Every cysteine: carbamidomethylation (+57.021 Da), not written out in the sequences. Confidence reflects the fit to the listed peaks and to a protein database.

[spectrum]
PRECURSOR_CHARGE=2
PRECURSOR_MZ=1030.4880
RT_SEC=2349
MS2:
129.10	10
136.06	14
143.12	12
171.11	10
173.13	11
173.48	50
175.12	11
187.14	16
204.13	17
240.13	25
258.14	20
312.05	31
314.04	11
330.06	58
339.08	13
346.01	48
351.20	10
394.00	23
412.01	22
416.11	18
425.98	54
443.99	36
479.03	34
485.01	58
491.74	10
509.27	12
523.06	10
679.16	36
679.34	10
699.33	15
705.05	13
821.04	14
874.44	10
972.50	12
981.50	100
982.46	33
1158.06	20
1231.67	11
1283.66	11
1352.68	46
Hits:
#1 TIQAVLDREQES[Phospho]TTGFGK	60%
#2 TIQAVLDREQEST[Phospho]TGFGK	25%
From protein: Fructose PTS transporter subunit IIA (K1I37_07050, T0D1E5)
Taxon: Alicyclobacillus acidoterrestris
Neutral mass: 2058.961 Da
Annotation (best match): {"981.50": "parent-H3PO4++", "1352.68": "b12-H3PO4", "204.13": "y2", "187.14": "a2", "509.27": "y5", "1283.66": "b11", "351.20": "y3", "129.10": "y1-H2O", "874.44": "y16-H3PO4++", "679.34": "y7-H3PO4"}

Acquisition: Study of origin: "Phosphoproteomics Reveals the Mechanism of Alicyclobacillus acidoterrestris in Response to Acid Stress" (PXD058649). The specimen is from Alicyclobacillus acidoterrestris. The study asks how the juice-spoilage bacterium Alicyclobacillus acidoterrestris responds to acid stress at the level of protein phosphorylation. Log-phase cells were moved into medium at pH 2.0, 2.5, 3.0 or 4.0 (control) for 20 or 60 minutes and analysed by quantitative phosphoproteomics. The sample: material: cells; medium: AAM medium. The peptides come from proteins digested with trypsin. Instrument: Q Exactive HF, HCD.